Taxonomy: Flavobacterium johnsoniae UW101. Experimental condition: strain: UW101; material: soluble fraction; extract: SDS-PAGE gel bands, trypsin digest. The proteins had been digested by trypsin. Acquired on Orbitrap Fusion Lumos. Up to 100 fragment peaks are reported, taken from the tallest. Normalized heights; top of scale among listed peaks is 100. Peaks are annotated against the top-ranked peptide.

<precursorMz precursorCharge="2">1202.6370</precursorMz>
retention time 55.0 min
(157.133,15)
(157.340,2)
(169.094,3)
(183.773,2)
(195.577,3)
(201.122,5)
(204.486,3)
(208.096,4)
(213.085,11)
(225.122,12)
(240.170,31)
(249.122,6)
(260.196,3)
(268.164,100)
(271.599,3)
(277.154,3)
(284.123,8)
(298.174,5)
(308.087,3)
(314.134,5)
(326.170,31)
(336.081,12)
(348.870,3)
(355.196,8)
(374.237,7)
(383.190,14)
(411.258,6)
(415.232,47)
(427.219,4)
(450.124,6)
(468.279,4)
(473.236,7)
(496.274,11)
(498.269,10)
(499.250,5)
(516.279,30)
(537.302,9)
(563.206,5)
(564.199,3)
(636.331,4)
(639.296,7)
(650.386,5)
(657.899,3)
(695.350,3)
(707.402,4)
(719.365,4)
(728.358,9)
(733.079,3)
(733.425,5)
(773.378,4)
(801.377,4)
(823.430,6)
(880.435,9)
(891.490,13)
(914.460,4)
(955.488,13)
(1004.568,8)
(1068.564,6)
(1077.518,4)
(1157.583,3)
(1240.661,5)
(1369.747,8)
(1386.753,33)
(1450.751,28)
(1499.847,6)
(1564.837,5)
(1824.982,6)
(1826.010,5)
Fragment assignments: 260.196 y2+, 374.237 y3+, 537.302 y4+, 650.386 y5+, 955.488 y8+, 1068.564 y9+, 1450.751 y13+, 268.164 b2+, 415.232 b3+, 516.279 b4+, 728.358 b6+, 733.425 y6-CH4SO+, 891.490 y8-CH4SO+, 1004.568 y9-CH4SO+, 1386.753 y13-CH4SO+, 1499.847 y14-CH4SO+, 498.269 b4-H2O+, 499.250 b4-NH3+, 823.430 b7-H2O+, 240.170 a2+, 213.085 int PD, 249.122 int FT, 277.154 int IY, 284.123 int PAD, 314.134 int TPD, 326.170 int PDL, 383.190 int PADV, 427.219 int TPDL, 496.274 int PADVI
Putative IDs:
1. [Delta:H(2)C(2)]-IQFTPDLLPADVIGTM[Oxidation]IYNIK (confidence 90%)
Mods: an acetaldehyde adduct on the N-terminus and oxidation on M16
Precursor mass error: -6.9 ppm
Explained intensity: 70%
Bond coverage: 11 of 20
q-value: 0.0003
Species: Flavobacterium johnsoniae
Observed mass: 2403.259 Da